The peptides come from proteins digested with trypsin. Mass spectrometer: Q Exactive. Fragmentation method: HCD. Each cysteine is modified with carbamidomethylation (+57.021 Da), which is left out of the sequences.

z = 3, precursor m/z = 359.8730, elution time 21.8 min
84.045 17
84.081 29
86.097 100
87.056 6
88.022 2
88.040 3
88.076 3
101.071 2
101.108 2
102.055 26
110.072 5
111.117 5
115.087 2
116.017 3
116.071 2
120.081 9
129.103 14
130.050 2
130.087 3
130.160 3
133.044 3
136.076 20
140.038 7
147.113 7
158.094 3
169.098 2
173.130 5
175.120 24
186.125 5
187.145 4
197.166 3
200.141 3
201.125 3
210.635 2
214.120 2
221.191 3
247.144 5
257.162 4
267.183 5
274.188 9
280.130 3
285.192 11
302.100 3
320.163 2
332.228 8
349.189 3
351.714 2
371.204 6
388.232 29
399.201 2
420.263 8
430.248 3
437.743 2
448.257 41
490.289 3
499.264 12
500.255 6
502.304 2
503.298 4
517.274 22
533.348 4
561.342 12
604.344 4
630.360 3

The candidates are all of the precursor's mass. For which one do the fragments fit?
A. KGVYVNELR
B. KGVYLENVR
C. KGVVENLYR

Candidate B: KGVYLENVR. Matches among the b and y ions: 5 for A, 9 for B and 3 for C.

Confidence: 99%
Ions assigned: imm L/I = 86.097, b4+ = 448.257, imm K-NH3 = 84.081, y3+ = 388.232, imm E = 102.055, y1+ = 175.120, y4+ = 517.274, imm Y = 136.076, imm E-H2O = 84.045, y4-H2O+ = 499.264, b5+ = 561.342, b3+ = 285.192, y2+ = 274.188, a4+ = 420.263, y3-NH3+ = 371.204, imm N = 87.056, b2+ = 186.125, b3-H2O+ = 267.183, y2-NH3+ = 257.162, a5+ = 533.348, b4-H2O+ = 430.248, y5+ = 630.360, y1-NH3+ = 158.094, y7-H2O++ = 437.743, int(NV) = 214.120, int(GVY) = 320.163, a1+ = 101.108, b2-NH3+ = 169.098